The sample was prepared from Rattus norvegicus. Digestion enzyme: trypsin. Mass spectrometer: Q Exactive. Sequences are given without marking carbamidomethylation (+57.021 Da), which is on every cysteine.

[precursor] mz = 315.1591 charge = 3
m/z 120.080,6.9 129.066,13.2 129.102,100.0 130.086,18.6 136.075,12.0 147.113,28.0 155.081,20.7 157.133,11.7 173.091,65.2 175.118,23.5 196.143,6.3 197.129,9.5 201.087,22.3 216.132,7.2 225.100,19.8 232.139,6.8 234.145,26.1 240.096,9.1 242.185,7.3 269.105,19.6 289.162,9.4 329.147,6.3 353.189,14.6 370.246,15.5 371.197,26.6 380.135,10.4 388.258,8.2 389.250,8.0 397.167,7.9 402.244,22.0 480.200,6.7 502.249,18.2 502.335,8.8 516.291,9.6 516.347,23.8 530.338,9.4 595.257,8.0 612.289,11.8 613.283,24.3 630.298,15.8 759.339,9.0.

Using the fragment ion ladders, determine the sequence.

A precursor at m/z 315.1591 with charge 3+ means a neutral mass of 942.455 Da.

Series: y; read from: C-terminus; start: water plus a proton (19.018):
y1 147.113: +128.095 = K
y2 234.145: +87.032 = S
y3 371.197: +137.052 = H
y4 502.249: +131.052 = M
y5 630.298: +128.049 = Q
y6 759.339: +129.041 = E
Remainder from the last y ion to MH+: 184.12 = a gap, perhaps A + L/I

From these steps alone: <184.12>EQMHSK.

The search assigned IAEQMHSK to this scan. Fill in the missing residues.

184.12 = IA (calculated 184.121)
Peptide mass: 942.459 Da (calculated).

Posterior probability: 99%
What each peak is:
129.102 y1-H2O
147.113 y1
371.197 y3
234.145 y2
613.283 y5-NH3
130.086 y1-NH3
502.249 y4
630.298 y5
353.189 y3-H2O
612.289 y5-H2O
157.133 a2
759.339 y6
397.167 int. QMH
216.132 y2-H2O
329.147 int. AEQ